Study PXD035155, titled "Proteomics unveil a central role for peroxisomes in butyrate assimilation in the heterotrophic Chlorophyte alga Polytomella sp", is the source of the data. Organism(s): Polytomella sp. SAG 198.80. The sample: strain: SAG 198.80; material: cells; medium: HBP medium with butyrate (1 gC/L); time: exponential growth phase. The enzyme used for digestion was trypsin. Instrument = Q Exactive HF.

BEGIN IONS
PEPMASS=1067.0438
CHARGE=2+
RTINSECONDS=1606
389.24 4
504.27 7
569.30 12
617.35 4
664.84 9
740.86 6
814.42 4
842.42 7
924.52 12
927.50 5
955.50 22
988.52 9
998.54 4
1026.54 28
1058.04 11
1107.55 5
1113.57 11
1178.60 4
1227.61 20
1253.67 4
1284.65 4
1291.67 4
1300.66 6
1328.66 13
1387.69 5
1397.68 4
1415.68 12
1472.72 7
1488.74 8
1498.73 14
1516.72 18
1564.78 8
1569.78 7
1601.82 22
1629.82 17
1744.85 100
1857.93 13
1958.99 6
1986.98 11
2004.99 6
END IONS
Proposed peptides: {"VTRPDC[Carbamidomethyl]ILASNTSTIDIEK": 0.99}
Matched intensity: 87%
Bond coverage: 13 of 18
Source protein: 3-hydroxyacyl-CoA dehydrogenase (PPAR00522_LOCUS4198, A0A7S0UTE4)
Observed mass: 2132.073 Da
Stretches of unproven order: V1-D5, C6-I7
Assigned peaks: y3 389.24, y4 504.27, y5 617.35, y10 1107.55, y11 1178.60, y12 1291.67, y14 1564.78, b5 569.30, b7 842.42, b8 955.50, b9 1026.54, b10 1113.57, b11 1227.61, b12 1328.66, b12^2+ 664.84, b13 1415.68, b14 1516.72, b15 1629.82, b16 1744.85, b17 1857.93, b18 1986.98, b13-18 1397.68, b14-18 1498.73, a7 814.42, a8 927.50, a9 998.54, a12 1300.66, a13 1387.69, a14 1488.74, a15 1601.82, prec-18^2+ 1058.04